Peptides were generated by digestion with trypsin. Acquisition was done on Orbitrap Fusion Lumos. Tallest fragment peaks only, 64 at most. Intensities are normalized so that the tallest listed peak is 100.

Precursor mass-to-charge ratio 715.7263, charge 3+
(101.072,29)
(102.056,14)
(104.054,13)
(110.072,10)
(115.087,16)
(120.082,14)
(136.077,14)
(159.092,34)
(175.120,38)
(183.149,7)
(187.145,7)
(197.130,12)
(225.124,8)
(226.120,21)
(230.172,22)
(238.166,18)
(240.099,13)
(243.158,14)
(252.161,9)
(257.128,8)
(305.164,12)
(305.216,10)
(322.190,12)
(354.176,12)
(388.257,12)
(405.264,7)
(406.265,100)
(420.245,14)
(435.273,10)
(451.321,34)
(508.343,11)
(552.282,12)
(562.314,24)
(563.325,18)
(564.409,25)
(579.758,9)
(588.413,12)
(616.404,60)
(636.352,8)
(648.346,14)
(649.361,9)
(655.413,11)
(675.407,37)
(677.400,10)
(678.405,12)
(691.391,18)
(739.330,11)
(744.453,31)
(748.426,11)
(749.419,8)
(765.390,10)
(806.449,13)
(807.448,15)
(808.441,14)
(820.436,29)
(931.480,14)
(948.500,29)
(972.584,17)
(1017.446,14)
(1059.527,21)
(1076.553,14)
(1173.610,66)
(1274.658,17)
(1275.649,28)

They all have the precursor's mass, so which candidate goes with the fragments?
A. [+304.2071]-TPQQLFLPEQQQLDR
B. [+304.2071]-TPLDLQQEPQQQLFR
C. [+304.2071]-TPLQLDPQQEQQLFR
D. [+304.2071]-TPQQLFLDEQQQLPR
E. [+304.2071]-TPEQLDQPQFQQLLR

C fits best.

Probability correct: 99%
Peak assignments:
* 101.072 = imm. Q
* 102.056 = imm. E
* 120.082 = imm. F
* 175.120 = y1
* 226.120 = internal PQ
* 257.128 = internal QQ
* 305.164 = y2-NH3
* 305.216 = intact tag
* 322.190 = y2
* 406.265 = b1
* 435.273 = y3
* 563.325 = y4
* 588.413 = a3
* 616.404 = b3
* 691.391 = y5
* 744.453 = b4
* 765.390 = y12++
* 820.436 = y6
* 931.480 = y7-NH3
* 948.500 = y7
* 972.584 = b6
* 1059.527 = y8-NH3
* 1076.553 = y8
* 1173.610 = y9